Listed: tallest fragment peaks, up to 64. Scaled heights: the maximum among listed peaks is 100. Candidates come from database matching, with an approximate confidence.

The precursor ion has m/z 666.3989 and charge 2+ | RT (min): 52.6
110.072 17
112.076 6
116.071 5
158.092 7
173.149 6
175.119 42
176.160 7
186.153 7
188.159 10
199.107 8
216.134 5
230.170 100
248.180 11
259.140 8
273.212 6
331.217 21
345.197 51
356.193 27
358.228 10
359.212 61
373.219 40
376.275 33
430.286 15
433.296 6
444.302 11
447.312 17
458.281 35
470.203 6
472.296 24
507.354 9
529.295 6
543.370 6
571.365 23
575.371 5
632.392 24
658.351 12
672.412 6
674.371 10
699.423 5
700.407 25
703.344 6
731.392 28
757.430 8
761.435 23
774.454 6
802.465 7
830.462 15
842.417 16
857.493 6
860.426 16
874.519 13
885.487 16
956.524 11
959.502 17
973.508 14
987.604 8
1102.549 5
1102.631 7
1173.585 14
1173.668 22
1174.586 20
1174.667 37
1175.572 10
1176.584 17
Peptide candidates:
1. (tmt)-DLLEGQAK(tmt): 99%
PTMs: a TMT 6/10/11-plex tag on the N-terminus and a TMT 6/10/11-plex tag on K8
Elemental formula: C53[13C]8H104N12[15N]2O18
Error: -2.2 ppm
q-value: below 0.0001
Protein match: Mitochondrial import inner membrane translocase subunit TIM14 (DNAJC19, A0A9L0RVC3)
Protein positions: 111-118
Taxon: Equus caballus
Observed mass: 1330.783 Da
Order not fixed by the main ion series: none
Ions assigned: 230.170 = cleaved tag, 345.197 = b1, 376.275 = y1, 430.286 = a2, 447.312 = y2, 458.281 = b2, 543.370 = a3, 571.365 = b3, 575.371 = y3, 632.392 = y4, 672.412 = a4, 700.407 = b4, 757.430 = b5, 761.435 = y5, 857.493 = y6-17, 874.519 = y6, 885.487 = b6, 956.524 = b7, 987.604 = y7

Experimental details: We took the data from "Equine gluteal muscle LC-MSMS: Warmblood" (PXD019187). The sample comes from Equus caballus. Sample details: strain: Warmblood; material: gluteus medius muscle; mixed groups: myofibrillar myopathy and control horses in one TMT10 set; extract: RIPA buffer protein extract, tryptic peptides. Protein cleavage by trypsin. For these measurements the instrument was Q Exactive HF.